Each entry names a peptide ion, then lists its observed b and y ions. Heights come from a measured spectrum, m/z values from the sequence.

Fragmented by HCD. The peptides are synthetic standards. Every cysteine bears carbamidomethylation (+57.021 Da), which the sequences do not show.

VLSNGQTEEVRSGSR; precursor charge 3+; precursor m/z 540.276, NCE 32
703.835;100 [y13++], 660.319;14 [y12++], 760.377;13 [y14++], 603.297;11 [y11++],
213.160;8 [b2+], 510.757;5 [y9++], 574.786;3 [y10++], 331.191;2 [y6++],
175.119;1 [y1+], 460.233;1 [y8++], 395.712;1 [y7++], 300.192;1 [b3+],
406.204;1 [y4+], 319.172;1 [y3+], 281.656;1 [y5++], 790.417;1 [y7+],
1020.507;1 [y9+]

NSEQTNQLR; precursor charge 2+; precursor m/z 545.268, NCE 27
759.411;100 [y6+], 631.352;86 [y5+], 888.453;82 [y7+], 202.082;50 [b2+],
530.305;46 [y4+], 288.203;31 [y2+], 331.125;24 [b3+], 175.119;17 [y1+],
444.730;13 [y7++], 488.246;11 [y8++], 459.183;8 [b4+]

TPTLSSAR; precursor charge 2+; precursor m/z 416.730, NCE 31
634.352;100 [y6+], 366.206;96 [y7++], 420.220;70 [y4+], 533.304;59 [y5+],
199.108;40 [b2+], 731.405;16 [y7+], 175.119;13 [y1+], 333.188;11 [y3+],
300.155;10 [b3+], 246.156;4 [y2+]

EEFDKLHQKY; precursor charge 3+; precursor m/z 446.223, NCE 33
466.253;100 [y7++], 539.788;94 [y8++], 408.740;57 [y6++], 575.294;57 [y4+],
578.293;46 [b9++], 182.081;43 [y1+], 310.176;30 [y2+], 688.378;27 [y5+],
438.235;23 [y3+], 288.150;18 [y4++], 931.500;17 [y7+], 816.473;15 [y6+],
604.309;12 [y9++], 259.092;11 [b2+], 344.692;7 [y5++], 1027.484;3 [b8+]

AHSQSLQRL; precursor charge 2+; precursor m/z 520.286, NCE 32
831.468;100 [y7+], 209.103;65 [b2+], 484.767;26 [y8++], 744.436;20 [y6+],
616.378;12 [y5+], 296.135;8 [b3+], 454.738;5 [b8++], 132.102;2 [y1+],
968.527;2 [y8+], 288.203;2 [y2+], 416.262;1 [y3+]

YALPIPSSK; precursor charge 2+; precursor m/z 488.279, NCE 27
628.366;100 [y6+], 235.108;77 [b2+], 418.230;48 [y4+], 741.451;25 [y7+],
371.229;22 [y7++], 314.687;16 [y6++], 348.192;9 [b3+], 812.488;9 [y8+],
531.314;4 [y5+], 445.245;1 [b4+], 234.145;1 [y2+], 321.177;1 [y3+],
147.113;1 [y1+], 558.329;1 [b5+], 266.160;1 [y5++]

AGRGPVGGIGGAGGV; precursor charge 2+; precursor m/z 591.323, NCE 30
765.437;100 [b9+], 538.310;98 [b6+], 232.129;94 [y3+], 440.243;88 [b11++],
417.209;70 [y6+], 175.108;69 [y2+], 950.517;68 [b12+], 118.086;59 [y1+],
475.762;52 [b12++], 879.480;51 [b11+], 504.273;51 [b13++], 822.458;47 [b10+],
532.783;38 [b14++], 652.353;37 [b8+], 1007.538;33 [b13+], 303.166;32 [y4+],
360.188;29 [y5+], 644.336;28 [y9+], 595.331;28 [b7+], 411.733;22 [b10++],
1064.560;22 [b14+], 285.167;21 [b3+], 530.293;12 [y7+], 383.222;11 [b9++],
587.315;9 [y8+], 129.066;5 [b2+], 326.680;5 [b8++], 439.241;4 [b5+],
897.479;3 [y12+], 840.457;2 [y11+], 555.804;1 [y14++], 743.405;1 [y10+],
1053.580;1 [y13+]

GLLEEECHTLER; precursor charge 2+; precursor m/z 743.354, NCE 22
658.301;100 [y10++], 601.759;44 [y9++], 1073.468;39 [y8+], 1202.511;36 [y9+],
944.425;33 [y7+], 815.383;30 [y6+], 655.352;20 [y5+], 518.293;19 [y4+],
284.197;19 [b3+], 175.119;18 [y1+], 537.238;15 [y8++], 1311.589;14 [b11+],
304.162;12 [y2+], 417.246;11 [y3+], 968.414;11 [b8+], 171.113;11 [b2+],
413.239;10 [b4+], 714.843;9 [y11++], 671.325;8 [b6+], 1069.462;7 [b9+],
542.282;7 [b5+], 1315.595;7 [y10+], 1182.546;6 [b10+], 831.355;5 [b7+]

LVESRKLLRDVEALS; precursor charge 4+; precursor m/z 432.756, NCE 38
719.922;100 [b12++], 106.050;75 [y1+], 605.867;44 [b10++], 213.160;15 [b2+],
755.441;13 [b13++], 655.401;12 [b11++], 585.336;11 [b5+], 548.353;6 [b9++],
219.134;3 [y2+], 404.247;2 [b10+++], 826.515;2 [b7+], 713.430;2 [b6+],
342.202;2 [b3+], 480.284;1 [b12+++], 939.599;1 [b8+], 413.761;1 [b7++]

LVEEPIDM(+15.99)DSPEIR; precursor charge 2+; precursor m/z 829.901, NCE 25
594.782;100 [y10++], 1188.557;95 [y10+], 213.160;33 [b2+], 978.420;24 [y8+],
471.245;22 [b4+], 342.202;19 [b3+], 1317.599;18 [y11+], 1446.642;18 [y12+],
514.298;16 [y4+], 659.303;14 [y11++], 601.330;12 [y5+], 723.824;8 [y12++],
863.393;7 [y7+], 288.203;7 [y2+], 175.119;7 [y1+], 716.357;6 [y6+],
1091.504;5 [y9+], 796.409;3 [b7+], 1145.503;3 [b10+], 681.382;3 [b6+]

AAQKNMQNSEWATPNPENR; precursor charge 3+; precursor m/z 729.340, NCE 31
726.353;100 [y6+], 827.401;30 [y7+], 898.438;28 [y8+], 515.257;23 [y4+],
1084.517;19 [y9+], 175.119;14 [y1+], 1102.495;11 [b10+], 629.300;9 [y5+],
644.791;8 [b11++], 363.680;8 [y6++], 487.230;8 [b9++], 289.162;8 [y2+],
644.318;6 [b6+]

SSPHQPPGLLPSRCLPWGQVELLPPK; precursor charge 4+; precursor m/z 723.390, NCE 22
341.218;100 [y3+], 939.009;99 [y16++], 507.772;59 [b10++], 814.422;58 [b15++],
696.429;42 [y6+], 626.342;36 [y16+++], 901.453;32 [b9+], 451.230;28 [b9++],
795.497;23 [y7+], 980.578;19 [y9+], 632.358;19 [y11++], 955.988;18 [b17++],
1048.528;17 [b19++], 775.392;17 [b21+++], 732.377;17 [b20+++], 1014.537;16 [b10+],
537.242;15 [b5+], 543.284;13 [b15+++], 699.355;11 [b19+++], 984.499;11 [b18++],
567.386;10 [y5+], 813.086;10 [b22+++], 454.302;9 [y4+], 398.252;8 [y7++],
244.166;8 [y2+], 923.556;8 [y8+], 490.792;8 [y9++], 656.668;7 [b18+++],
1162.584;7 [b21++], 664.036;6 [y17+++], 575.635;6 [b16+++], 757.880;6 [b14++],
1219.126;6 [b22++], 462.282;6 [y8++], 850.781;5 [b23+++], 637.661;5 [b17+++],
788.369;4 [b8+], 995.551;4 [y17++], 1166.657;4 [y10+], 785.440;4 [y21+++],
1263.710;3 [y11+], 768.916;3 [y13++], 147.113;3 [y1+], 906.163;3 [y24+++],
175.071;3 [b2+], 505.589;2 [b14+++], 883.132;2 [b24+++], 862.949;2 [b16++],
1098.063;2 [b20++], 890.482;2 [y15++], 348.718;1 [y6++], 634.294;1 [b6+],
556.298;1 [b11++], 394.688;1 [b8++], 171.113;1 [y3++]